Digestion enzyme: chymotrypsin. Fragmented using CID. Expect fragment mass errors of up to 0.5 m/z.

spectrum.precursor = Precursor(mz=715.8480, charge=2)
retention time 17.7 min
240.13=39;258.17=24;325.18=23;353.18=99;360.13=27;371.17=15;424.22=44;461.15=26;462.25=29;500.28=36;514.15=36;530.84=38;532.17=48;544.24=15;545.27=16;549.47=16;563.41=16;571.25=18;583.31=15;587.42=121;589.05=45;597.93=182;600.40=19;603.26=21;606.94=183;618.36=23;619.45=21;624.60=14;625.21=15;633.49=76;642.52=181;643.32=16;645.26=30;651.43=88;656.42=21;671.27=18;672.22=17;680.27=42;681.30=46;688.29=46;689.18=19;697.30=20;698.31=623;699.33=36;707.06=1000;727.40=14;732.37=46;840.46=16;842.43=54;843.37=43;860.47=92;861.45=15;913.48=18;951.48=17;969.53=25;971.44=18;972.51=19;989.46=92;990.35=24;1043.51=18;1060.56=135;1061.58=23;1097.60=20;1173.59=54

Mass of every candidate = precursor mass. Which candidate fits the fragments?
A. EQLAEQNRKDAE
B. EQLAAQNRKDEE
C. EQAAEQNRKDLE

A, which is EQLAEQNRKDAE. Matching the b and y ions to the spectrum gives 19 for A, 9 for B and 5 for C.

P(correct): 0.99
Explained peaks:
240.13 b2-H2O
258.17 b2
353.18 b3-H2O
424.22 b4-H2O
462.25 y4
530.84 y9^2+
587.42 y10^2+
597.93 b10-H2O^2+
606.94 b10^2+
618.36 y5
642.52 b11^2+ or y11-H2O^2+
651.43 y11^2+
681.30 b6-H2O
699.33 b6
707.06 prec-H2O^2+
732.37 y6
842.43 y7-H2O
860.47 y7
861.45 y7 isotope
951.48 b8-H2O
969.53 b8
989.46 y8
990.35 y8 isotope
1060.56 y9
1061.58 y9 isotope
1097.60 b9
1173.59 y10